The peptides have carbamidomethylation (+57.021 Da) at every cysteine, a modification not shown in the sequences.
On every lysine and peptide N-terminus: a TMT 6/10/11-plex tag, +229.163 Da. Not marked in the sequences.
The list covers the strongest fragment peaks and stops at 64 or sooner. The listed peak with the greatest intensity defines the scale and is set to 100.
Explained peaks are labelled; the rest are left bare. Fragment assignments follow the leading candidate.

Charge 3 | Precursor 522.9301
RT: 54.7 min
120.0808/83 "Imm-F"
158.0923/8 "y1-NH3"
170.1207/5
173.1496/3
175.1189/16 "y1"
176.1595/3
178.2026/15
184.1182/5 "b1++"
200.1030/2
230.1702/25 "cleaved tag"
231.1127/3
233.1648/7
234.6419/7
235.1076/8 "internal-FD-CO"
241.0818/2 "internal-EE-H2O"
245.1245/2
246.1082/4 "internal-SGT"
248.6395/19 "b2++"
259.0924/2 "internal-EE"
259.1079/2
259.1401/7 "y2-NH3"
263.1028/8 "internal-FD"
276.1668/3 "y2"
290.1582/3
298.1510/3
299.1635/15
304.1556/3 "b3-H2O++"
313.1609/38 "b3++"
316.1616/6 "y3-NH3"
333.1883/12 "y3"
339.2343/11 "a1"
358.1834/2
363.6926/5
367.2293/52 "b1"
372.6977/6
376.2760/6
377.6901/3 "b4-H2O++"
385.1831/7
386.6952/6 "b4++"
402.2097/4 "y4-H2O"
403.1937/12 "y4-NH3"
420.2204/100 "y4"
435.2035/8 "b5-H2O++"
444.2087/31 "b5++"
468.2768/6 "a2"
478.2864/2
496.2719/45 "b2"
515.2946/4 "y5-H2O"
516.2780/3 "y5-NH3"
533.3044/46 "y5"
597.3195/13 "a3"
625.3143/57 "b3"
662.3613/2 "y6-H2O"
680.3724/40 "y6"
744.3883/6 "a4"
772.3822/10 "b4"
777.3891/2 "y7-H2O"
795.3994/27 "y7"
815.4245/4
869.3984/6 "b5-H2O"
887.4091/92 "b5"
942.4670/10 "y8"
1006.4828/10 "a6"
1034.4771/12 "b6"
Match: HEEFDFISGTR, probability 0.99
Modifications: only the fixed ones
Molecular formula: C67[13C]4H104N17[15N]O22
Calculated monoisotopic mass: 1565.7677 Da
Error: +0.5 ppm
Intensity explained: 90%
Bond coverage: 10 of 10
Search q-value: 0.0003
Measured neutral mass: 1565.768 Da
Order not fixed by the main ion series: none

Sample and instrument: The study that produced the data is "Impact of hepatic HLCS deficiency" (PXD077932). The sample was obtained from Mus musculus. The sample: run type: fraction series; material: liver; genotype: Hlcs floxed; time: 24 h fasted; tmt mix: eGFP-injected control and iCre-injected Hlcs liver knockout; fraction: 16. The protease here was trypsin. Acquisition: HCD on Orbitrap Fusion Lumos.